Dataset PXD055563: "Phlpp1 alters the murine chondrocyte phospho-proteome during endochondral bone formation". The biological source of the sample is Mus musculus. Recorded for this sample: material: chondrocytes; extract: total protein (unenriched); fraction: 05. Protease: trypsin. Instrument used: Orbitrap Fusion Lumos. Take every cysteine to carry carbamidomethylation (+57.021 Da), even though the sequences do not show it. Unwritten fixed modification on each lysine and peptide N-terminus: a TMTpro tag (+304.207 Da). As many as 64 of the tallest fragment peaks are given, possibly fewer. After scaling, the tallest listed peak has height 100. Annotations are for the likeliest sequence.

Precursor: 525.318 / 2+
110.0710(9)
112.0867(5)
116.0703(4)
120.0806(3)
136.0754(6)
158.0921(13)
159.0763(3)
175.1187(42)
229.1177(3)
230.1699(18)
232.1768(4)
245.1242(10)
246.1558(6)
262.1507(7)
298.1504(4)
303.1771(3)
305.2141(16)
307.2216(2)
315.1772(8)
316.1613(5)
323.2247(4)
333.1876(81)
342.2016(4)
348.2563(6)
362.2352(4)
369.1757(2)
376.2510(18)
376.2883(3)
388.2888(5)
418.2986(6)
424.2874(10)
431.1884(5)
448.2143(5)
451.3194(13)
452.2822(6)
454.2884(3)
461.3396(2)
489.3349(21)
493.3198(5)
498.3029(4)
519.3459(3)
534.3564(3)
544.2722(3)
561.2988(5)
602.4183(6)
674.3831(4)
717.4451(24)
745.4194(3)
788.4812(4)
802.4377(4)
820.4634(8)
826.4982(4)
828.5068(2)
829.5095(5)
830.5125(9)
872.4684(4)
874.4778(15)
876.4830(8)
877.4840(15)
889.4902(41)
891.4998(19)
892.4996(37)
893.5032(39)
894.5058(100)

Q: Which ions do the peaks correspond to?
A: imm(R-NH3) = 112.09, y1-NH3 = 158.09, y1 = 175.12, y2-NH3 = 245.12, y2 = 262.15, cleaved tag = 305.21, y3-H2O = 315.18, y3-NH3 = 316.16, y3 = 333.19, ILD internal = 342.20, a1 = 348.26, b1 = 376.25, y4-NH3 = 431.19, y4 = 448.21, a2 = 461.34, b2 = 489.33, y5-NH3 = 544.27, y5 = 561.30, b3 = 602.42, y6 = 674.38, b4 = 717.45, b5 = 788.48

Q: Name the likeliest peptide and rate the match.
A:
1) AILDASR [99%]

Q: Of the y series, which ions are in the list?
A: y1, y2, y3, y4, y5 and y6.

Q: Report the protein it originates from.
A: Nucleolar protein 56 (Nop56, Q9D6Z1), residues 243 to 249.

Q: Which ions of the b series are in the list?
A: b1, b2, b3, b4 and b5.

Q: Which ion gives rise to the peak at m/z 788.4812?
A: The annotation at m/z 788.4812 is b5, which stands for the first 5 residues (AILDA), charge 1+.